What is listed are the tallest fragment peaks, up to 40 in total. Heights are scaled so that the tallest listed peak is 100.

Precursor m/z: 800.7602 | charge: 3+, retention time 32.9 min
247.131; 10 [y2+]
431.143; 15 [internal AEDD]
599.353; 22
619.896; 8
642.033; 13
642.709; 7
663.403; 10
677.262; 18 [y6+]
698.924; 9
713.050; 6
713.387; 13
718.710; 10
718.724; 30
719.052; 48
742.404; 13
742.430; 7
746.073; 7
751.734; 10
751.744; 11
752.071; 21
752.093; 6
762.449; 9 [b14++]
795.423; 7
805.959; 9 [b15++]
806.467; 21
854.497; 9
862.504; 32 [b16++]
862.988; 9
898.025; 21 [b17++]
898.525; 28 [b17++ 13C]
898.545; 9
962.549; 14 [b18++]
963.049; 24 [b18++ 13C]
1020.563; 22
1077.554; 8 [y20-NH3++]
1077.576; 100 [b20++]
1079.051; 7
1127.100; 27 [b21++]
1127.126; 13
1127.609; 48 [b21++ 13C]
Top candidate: TKLPTISQRIVSAQSLAEDDVE (high)
Chemical formula: C102H174N28O38; Theoretical neutral mass: 2399.2544 Da; Precursor error: +1.8 ppm; Share of listed intensity explained: 51%; Cleavages seen: 7 of 21; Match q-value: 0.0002; Protein match: Mitochondrial import receptor subunit TOM20 homolog (Tomm20, Q9DCC8); Precursor neutral mass: 2399.259 Da; Order taken from the database: T1-Q14

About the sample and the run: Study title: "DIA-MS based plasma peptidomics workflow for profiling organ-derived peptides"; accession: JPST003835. The analysed material came from Mus musculus. Sample details: material: liver; extract: endogenous peptide extract. These peptides were analyzed without prior protease digestion. Recorded on timsTOF HT.